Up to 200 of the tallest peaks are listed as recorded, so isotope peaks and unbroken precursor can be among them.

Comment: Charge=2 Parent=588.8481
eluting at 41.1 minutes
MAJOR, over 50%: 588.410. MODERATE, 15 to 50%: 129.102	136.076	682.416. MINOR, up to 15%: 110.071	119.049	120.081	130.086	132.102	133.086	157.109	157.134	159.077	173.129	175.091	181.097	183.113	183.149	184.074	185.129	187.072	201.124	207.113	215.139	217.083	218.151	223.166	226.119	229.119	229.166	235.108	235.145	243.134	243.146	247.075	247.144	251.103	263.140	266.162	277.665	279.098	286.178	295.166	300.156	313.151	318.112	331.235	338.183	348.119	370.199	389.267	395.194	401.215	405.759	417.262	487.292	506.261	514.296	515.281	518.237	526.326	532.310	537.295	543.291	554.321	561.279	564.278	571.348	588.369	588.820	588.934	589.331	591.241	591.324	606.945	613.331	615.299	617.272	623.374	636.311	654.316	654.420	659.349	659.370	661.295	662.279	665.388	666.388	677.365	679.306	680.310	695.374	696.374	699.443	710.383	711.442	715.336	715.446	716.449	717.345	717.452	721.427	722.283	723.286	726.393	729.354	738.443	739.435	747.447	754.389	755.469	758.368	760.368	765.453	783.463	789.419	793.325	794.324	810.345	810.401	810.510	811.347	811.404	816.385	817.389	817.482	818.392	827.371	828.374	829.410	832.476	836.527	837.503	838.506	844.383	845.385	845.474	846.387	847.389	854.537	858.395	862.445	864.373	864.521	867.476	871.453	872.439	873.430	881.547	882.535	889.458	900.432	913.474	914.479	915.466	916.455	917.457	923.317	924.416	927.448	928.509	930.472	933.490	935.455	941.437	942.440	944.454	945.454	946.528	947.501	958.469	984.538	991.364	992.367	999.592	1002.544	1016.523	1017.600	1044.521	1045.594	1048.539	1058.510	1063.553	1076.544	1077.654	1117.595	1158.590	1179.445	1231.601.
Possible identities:
1. RLFHKTVYL	0.99
PTMs: none
Formula: C57H89N15O12
Theoretical neutral mass: 1175.6815 Da
Mass error: +0.1 ppm
Intensity explained: 35%
Bonds covered: 6 of 8
From protein: Etoposide-induced protein 2.4 homolog (EI24, O14681)
Location: 303-311
Organism: Homo sapiens
Precursor neutral mass: 1175.682 Da
Order not shown by the fragments: R1-F3
Peak labels: y1 132.10; y2 295.17; y5 623.37; b3 417.26; b4 554.32; b4^2 277.67; b5 682.42; b6 783.46; b7 882.54; b8 1045.59; b4-17 537.30; b5-17 665.39; b6-18 765.45; b7-18 864.52; b8-18^2 514.30; a3 389.27; a4 526.33; a5 654.42; a6 755.47; a7 854.54; a8 1017.60; internal TV-28 173.13; internal TV-18 183.11; internal TV 201.12; internal VY-28 235.15; internal VY 263.14; internal HK 266.16; imm H 110.07; imm F 120.08; imm Y 136.08; b5-17 isotope 666.39

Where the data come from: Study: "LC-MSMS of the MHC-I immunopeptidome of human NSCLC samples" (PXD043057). The material is from Homo sapiens. Conditions of this sample: material: lung tumor tissue; clinical group: non-small cell lung carcinoma; extract: MHC class I immunoprecipitation (W6/32), eluted peptides. Data were acquired on peptides that had not been treated with a protease. Tandem mass spectra were obtained on orbitrap.